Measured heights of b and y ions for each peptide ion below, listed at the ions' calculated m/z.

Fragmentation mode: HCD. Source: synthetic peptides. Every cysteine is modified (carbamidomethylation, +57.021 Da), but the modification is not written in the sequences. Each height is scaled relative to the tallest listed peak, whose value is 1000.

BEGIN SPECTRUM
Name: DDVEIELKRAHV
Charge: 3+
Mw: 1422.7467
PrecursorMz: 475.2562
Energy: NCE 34
m/e I(rel) label
547.819 1000 y9++
483.298 700 y8++
597.354 550 y10++
231.061 520 b2
118.086 270 y1
852.505 250 y7
426.756 240 y7++
723.462 210 y6
610.378 200 y5
362.235 180 y6++
654.867 180 y11++
482.283 150 y4
255.145 110 y2
965.589 80 y8
330.130 70 b3
585.312 40 b10++
326.182 30 y3
459.172 20 b4
653.841 20 b11++
1094.632 20 y9
305.693 10 y5++
END SPECTRUM

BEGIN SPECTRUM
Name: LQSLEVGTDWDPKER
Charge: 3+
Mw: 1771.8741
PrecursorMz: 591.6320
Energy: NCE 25
m/e I(rel) label
766.373 1000 y13++
242.150 310 b2
601.794 190 y10++
666.315 190 y11++
529.309 160 y4
552.259 160 y9++
722.857 150 y12++
830.416 100 y6
1103.512 80 y9
265.158 60 y4++
329.182 60 b3
415.711 40 y6++
644.336 30 y5
945.442 30 y7
175.119 20 y1
473.225 20 y7++
523.749 20 y8++
1046.490 20 y8
1202.580 20 y10
571.309 10 b5
670.377 10 b6
END SPECTRUM

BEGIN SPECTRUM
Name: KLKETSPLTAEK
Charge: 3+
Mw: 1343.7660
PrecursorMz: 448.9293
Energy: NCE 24
m/e I(rel) label
329.692 1000 y6++
448.240 687 y4
658.377 657 y6
687.404 313 b6
608.843 299 y11++
561.324 224 y5
344.205 179 b6++
392.732 179 b7++
147.113 119 y1
599.838 119 b11++
347.193 90 y3
373.208 75 y7++
552.301 75 y10++
535.316 60 b10++
242.186 45 b2
276.155 45 y2
499.798 45 b9++
745.409 45 y7
300.689 30 b5++
897.540 30 b8
975.499 30 y9
488.253 15 y9++
END SPECTRUM

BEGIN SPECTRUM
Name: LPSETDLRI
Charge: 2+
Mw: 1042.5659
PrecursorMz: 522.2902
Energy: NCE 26
m/e I(rel) label
465.748 1000 y8++
833.436 290 y7
401.287 150 y3
930.489 110 y8
211.144 80 b2
617.362 70 y5
643.293 70 b6
456.743 60 b8++
746.404 50 y6
288.203 20 y2
298.176 20 b3
427.219 20 b4
516.314 20 y4
132.102 10 y1
END SPECTRUM

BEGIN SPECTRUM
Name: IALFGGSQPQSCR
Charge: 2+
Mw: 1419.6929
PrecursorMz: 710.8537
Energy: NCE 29
m/e I(rel) label
976.427 1000 y9
647.293 890 y5
1123.495 570 y10
185.128 460 b2
298.213 360 b3
919.405 300 y8
562.251 180 y10++
775.352 130 y6
862.384 130 y7
1236.579 120 y11
422.182 100 y3
618.793 90 y11++
1307.616 60 y12
175.119 50 y1
335.150 20 y2
445.281 20 b4
488.717 20 y9++
774.414 20 b8
END SPECTRUM

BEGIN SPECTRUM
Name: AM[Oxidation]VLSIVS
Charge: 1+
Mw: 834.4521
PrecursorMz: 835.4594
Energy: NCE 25
m/e I(rel) label
318.148 1000 b3
431.232 700 b4
631.348 543 b6
730.417 543 b7
518.264 486 b5
219.080 300 b2
END SPECTRUM

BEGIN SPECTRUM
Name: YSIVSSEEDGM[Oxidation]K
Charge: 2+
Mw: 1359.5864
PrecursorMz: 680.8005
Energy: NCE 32
m/e I(rel) label
898.346 1000 y8
997.414 560 y9
251.103 460 b2
811.314 240 y7
351.170 220 y3
364.187 210 b3
1110.498 140 y10
466.197 110 y4
724.282 100 y6
595.239 90 y5
147.113 70 y1
1197.530 70 y11
294.148 40 y2
463.255 40 b4
499.211 10 y9++
550.287 10 b5
END SPECTRUM